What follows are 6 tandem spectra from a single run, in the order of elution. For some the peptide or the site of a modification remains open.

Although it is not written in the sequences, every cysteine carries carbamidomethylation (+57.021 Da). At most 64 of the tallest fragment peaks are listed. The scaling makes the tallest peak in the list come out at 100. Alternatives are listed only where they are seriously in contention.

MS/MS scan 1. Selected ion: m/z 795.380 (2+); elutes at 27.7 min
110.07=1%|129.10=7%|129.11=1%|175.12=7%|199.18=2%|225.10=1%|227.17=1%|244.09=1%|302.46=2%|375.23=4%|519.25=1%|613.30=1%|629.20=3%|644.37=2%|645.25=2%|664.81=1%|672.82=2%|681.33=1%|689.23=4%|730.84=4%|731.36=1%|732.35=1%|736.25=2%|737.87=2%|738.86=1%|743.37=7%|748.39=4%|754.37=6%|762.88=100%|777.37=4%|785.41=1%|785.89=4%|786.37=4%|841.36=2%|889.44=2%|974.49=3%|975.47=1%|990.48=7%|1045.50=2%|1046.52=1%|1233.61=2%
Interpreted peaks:
175.12	y1
375.23	y3
748.39	y6
974.49	y8
225.10	b2
841.36	b7
762.88	parent-CH4SO^2
786.37	parent-NH3^2
110.07	Imm-H
129.11	Imm-R
Possible identities:
* SHM[Oxidation]SRPEPFELSR picked at isotope +1 (confidence 65%)

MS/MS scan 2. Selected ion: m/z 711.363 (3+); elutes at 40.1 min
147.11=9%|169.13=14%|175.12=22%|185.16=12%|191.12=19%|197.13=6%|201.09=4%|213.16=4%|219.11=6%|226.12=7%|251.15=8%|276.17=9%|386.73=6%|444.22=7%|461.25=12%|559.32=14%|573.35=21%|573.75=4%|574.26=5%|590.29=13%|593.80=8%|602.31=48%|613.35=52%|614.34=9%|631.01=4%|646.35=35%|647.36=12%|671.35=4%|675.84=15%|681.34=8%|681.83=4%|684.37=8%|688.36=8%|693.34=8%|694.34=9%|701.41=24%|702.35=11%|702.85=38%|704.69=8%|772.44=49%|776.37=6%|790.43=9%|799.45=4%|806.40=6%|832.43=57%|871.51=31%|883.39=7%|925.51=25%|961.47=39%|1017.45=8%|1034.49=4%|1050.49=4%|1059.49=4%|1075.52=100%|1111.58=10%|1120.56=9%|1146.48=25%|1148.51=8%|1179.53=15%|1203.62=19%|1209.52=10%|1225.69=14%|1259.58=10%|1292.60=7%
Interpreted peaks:
175.12	y1
573.35	y5
701.41	y6
772.44	y7
386.73	y7^2
871.51	y8
799.45	y14^2
1017.45	b10
1146.48	b11
573.75	b11^2
1259.58	b12
684.37	y6-NH3
704.69	parent-H2O^3
Possible identities:
* GSDSADKINEEIVAQGNKVR picked at isotope +2 (confidence 90%)

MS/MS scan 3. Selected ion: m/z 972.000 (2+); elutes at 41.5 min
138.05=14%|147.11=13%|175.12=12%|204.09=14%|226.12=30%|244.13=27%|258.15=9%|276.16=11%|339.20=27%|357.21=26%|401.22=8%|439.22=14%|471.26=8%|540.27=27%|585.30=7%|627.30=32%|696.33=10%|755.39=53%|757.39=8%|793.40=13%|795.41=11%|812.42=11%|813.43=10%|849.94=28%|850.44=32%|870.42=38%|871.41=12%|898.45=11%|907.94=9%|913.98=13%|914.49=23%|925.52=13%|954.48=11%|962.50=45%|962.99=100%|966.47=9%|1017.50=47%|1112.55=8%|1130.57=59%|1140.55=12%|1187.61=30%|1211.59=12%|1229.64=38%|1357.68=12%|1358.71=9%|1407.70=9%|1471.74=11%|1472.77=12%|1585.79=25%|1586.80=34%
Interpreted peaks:
147.11	y1
276.16	y2
439.22	y3
540.27	y4
627.30	y5
755.39	y6
870.42	y7
1017.50	y8
1130.57	y9
1229.64	y10
1357.68	y11
1471.74	y12
1585.79	y13
793.40	y13^2
849.94	y14^2
913.98	y15^2
244.13	b2
357.21	b3
471.26	b4
585.30	b5
812.42	b7
925.52	b8
1187.61	b10
898.45	b15^2
258.15	y2-H2O
1112.55	y9-H2O
226.12	b2-H2O
339.20	b3-H2O
696.33	b6-NH3
795.41	b7-NH3
962.50	parent-H2O^2
962.99	parent-NH3^2
850.44	y14^2+i
1586.80	y13+i
Possible identities:
* DKLNNQVLFDKSTYEK picked at isotope +1 (confidence 99%)

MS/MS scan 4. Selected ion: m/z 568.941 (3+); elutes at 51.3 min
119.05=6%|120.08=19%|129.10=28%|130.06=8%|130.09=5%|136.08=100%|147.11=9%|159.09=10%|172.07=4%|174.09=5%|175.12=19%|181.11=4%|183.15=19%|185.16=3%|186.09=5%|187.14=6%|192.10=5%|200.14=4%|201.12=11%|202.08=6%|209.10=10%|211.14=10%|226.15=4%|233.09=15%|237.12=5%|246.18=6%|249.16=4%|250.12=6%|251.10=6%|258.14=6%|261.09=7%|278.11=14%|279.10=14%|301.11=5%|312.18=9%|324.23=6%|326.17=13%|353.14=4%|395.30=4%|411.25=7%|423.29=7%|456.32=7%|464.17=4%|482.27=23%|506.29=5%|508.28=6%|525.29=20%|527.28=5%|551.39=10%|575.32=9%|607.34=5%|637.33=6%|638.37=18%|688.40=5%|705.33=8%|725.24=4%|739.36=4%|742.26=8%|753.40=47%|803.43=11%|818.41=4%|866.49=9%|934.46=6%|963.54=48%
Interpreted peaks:
175.12	y1
312.18	y2
411.25	y3
525.29	y4
638.37	y5
753.40	y6
866.49	y7
963.54	y8
482.27	y8^2
278.11	b2
261.09	b2-NH3
250.12	a2
183.15	internal PI-CO
186.09	internal GQ
211.14	internal PI
251.10	internal YD-CO
279.10	internal YD
301.11	internal DGQ
326.17	internal PID
464.17	internal YDGQ
136.08	Imm-Y
Possible identities:
* YNYDGQPIDINVHR picked at isotope +1 (confidence 40%)
* YNYDGQ[Deamidated]PIDINVHR (confidence 30%)
* YN[Deamidated]YDGQPIDINVHR (confidence 15%)

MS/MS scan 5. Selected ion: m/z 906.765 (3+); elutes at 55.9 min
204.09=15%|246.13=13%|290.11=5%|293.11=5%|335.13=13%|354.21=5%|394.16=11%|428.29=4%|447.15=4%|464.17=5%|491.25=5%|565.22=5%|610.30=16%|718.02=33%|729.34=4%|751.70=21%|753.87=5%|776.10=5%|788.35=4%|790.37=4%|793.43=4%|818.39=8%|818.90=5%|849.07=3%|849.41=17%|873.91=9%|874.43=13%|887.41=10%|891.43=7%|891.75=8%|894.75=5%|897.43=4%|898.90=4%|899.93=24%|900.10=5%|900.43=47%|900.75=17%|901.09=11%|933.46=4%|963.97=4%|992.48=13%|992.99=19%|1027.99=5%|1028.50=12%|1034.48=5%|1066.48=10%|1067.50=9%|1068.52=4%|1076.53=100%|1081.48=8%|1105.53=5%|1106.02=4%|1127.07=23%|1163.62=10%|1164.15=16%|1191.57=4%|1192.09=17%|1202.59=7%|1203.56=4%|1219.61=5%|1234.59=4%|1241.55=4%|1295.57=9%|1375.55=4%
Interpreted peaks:
491.25	y3
246.13	y3^2
1219.61	y11
610.30	y11^2
753.87	y14^2
818.39	y15^2
899.93	y16^2
963.97	y17^2
992.48	y18^2
1027.99	y19^2
1076.53	y20^2
1127.07	y21^2
1191.57	y22^2
849.07	y23^3
335.13	b3
464.17	b4
565.22	b5
1081.48	b10
788.35	y7-NH3
1105.53	y10-NH3
1202.59	y11-NH3
891.43	y16-NH3^2
447.15	b4-NH3
873.91	b17-H2O^2
874.43	b17-NH3^2
900.10	parent-H2O^3
900.43	parent-NH3^3
293.11	internal YE
354.21	internal PAGK
394.16	internal YET
849.41	y23^3+i
1028.50	y19^2+i
Possible identities:
* GNYETPAGKYETSVPGIFAAGDCRR picked at isotope +2 (confidence 90%)

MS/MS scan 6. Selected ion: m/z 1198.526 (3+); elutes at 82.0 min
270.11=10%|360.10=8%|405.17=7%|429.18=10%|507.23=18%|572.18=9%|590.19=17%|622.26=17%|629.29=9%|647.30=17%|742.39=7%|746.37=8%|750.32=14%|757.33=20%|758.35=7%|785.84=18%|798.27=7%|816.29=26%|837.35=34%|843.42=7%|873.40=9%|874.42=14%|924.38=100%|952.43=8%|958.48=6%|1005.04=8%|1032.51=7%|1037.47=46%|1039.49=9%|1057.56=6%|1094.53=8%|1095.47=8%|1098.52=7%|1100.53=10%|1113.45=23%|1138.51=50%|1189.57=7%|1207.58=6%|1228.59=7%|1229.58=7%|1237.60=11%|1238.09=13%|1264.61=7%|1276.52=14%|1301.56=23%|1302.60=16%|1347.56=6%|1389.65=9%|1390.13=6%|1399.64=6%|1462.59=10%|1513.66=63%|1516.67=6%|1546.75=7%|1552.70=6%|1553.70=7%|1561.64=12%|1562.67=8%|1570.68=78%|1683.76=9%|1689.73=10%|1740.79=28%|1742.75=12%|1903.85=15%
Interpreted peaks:
507.23	y4
622.26	y5
750.32	y6
837.35	y7
924.38	y8
1037.47	y9
1138.51	y10
1301.56	y11
1513.66	y13
757.33	y13^2
1570.68	y14
785.84	y14^2
1683.76	y15
1740.79	y16
1903.85	y17
952.43	y17^2
590.19	b5
816.29	b7
1113.45	b10
1276.52	b11
1347.56	b12
1462.59	b13
1561.64	b14
1689.73	b15
572.18	b5-H2O
798.27	b7-H2O
270.11	internal GPD
360.10	internal DED
647.30	internal PSLYAD
Possible identities:
* ETDEDPEPSLYADVQYGLGPDYTISSQDCTAR picked at isotope +1 (confidence 98%)

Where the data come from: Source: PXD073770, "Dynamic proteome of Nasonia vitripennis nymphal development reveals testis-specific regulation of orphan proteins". Sample organism: Nasonia vitripennis. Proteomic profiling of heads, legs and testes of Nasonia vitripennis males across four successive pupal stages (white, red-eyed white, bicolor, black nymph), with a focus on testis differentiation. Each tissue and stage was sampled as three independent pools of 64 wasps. Digestion was done with trypsin. Which instrument? Q Exactive HF.